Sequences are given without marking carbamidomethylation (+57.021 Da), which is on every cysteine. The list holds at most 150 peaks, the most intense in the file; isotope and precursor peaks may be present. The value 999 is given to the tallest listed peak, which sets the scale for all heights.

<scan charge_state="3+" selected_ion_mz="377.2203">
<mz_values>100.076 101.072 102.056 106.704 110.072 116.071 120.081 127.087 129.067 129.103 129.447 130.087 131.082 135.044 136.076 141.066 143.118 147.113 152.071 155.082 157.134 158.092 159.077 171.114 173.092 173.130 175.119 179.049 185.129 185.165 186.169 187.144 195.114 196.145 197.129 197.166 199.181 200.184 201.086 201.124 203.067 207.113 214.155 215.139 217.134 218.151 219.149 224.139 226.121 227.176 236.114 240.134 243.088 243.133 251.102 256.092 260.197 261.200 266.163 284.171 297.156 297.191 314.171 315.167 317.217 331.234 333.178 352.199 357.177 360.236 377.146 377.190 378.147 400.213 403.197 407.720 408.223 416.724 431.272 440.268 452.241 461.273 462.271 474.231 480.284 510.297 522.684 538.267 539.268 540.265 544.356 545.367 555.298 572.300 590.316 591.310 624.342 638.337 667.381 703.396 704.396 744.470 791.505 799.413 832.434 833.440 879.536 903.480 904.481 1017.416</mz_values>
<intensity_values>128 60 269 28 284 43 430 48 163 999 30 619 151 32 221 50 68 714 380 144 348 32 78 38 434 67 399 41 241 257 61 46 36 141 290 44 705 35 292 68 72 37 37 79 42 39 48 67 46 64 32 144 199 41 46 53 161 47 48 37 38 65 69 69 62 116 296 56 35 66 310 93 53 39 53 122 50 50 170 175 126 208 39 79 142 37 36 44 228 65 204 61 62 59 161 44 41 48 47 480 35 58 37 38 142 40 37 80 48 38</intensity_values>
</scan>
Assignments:
m/z 147.113: y1 +K
m/z 333.178: y3 +GE
m/z 461.273: y4 +K
m/z 590.316: y5 +E
m/z 703.396: y6 +L
m/z 352.199: y6++
m/z 832.434: y7 +E
m/z 416.724: y7++
m/z 903.480: y8 +A
m/z 452.241: y8++
m/z 227.176: b2 +LL
m/z 129.103: y1-H2O
m/z 130.087: y1-NH3
m/z 315.167: y3-H2O
m/z 572.300: y5-H2O
m/z 407.720: y7-H2O++
m/z 199.181: a2
m/z 314.171: internal-LAE
m/z 102.056: Imm-E
m/z 200.184: a2 isotope
m/z 408.223: y7-H2O++ isotope
m/z 704.396: y6 isotope
m/z 833.440: y7 isotope
m/z 904.481: y8 isotope
Top candidate: LLAELEKGEK
Probability correct: 0.99
Not ruled out: none found
Molecular formula: C50H88N12O17 | Calculated mass: 1128.6390 Da | Precursor error: +0.0 ppm | Matched intensity: 38% | Bond coverage: 7 of 9 | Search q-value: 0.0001 | From protein: Ubiquitin-conjugating enzyme E2 (NCU10477, A7UWM6) | Position in protein: 12-21 | Organism: Neurospora crassa | Precursor neutral mass: 1128.639 Da | Residues the ladder does not order: G8-E9

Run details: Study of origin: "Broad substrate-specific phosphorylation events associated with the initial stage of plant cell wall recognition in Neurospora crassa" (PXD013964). The sample comes from Neurospora crassa. Sample details: strain: FGSC 2489; genotype: wild type; medium: Vogel's salts, pre-grown on 2% sucrose; treatment: D-xylose; dose: 2 mM; time: 2 minute. Enzymatic digestion was performed using trypsin. Instrument | Q Exactive.